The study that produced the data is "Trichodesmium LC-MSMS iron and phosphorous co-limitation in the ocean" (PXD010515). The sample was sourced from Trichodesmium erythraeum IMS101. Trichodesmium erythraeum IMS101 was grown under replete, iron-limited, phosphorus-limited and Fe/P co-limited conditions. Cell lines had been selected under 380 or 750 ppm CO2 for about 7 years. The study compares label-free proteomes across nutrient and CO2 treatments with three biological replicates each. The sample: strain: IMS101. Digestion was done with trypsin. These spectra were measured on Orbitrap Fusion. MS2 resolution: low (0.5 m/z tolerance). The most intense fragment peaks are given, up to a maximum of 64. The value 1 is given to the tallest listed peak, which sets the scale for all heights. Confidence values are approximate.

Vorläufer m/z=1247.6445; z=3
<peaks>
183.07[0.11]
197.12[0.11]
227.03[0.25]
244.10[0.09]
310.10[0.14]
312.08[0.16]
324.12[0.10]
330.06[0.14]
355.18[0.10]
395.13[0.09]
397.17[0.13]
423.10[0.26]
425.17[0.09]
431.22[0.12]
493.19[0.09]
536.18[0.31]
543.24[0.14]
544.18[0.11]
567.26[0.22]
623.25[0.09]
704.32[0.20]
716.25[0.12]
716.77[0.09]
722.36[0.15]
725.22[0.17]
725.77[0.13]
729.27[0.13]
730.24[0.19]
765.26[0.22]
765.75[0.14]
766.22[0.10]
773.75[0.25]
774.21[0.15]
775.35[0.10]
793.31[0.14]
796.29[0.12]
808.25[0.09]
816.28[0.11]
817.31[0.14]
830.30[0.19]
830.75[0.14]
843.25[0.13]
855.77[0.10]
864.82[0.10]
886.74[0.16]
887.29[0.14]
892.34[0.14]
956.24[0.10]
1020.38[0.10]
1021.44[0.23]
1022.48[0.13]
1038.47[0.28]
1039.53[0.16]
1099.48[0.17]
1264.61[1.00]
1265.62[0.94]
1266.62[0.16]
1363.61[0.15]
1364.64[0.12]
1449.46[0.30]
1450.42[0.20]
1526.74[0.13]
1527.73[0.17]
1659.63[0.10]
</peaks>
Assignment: DTLTGDTIC(cam)DKDNPIILESLYVPEPVISVAVEPK
Probability: 90%
Formula: C166H270N38O57S
Monoisotopic mass: 3739.9118 Da
Share of listed intensity explained: 53%
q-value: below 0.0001
Protein's organism: Trichodesmium erythraeum
Neutral mass: 3739.912 Da
Fragment matches:
y12	1264.61
y12+i	1265.62
b13	1449.46
y10	1038.47
b14^2	773.75
y2-17	227.03
y10-17	1021.44
b13+i	1450.42
b7	704.32
b15^2	830.30
b13^2	725.22
b3-18	312.08
b16^2	886.74
y10+i	1039.53
y13	1363.61
b8	817.31
y5	543.24
b3	330.06
y10-17+i	1022.48
y14	1526.74
y7	729.27
y13+i	1364.64
b4	431.22
b15	1659.63
y2	244.10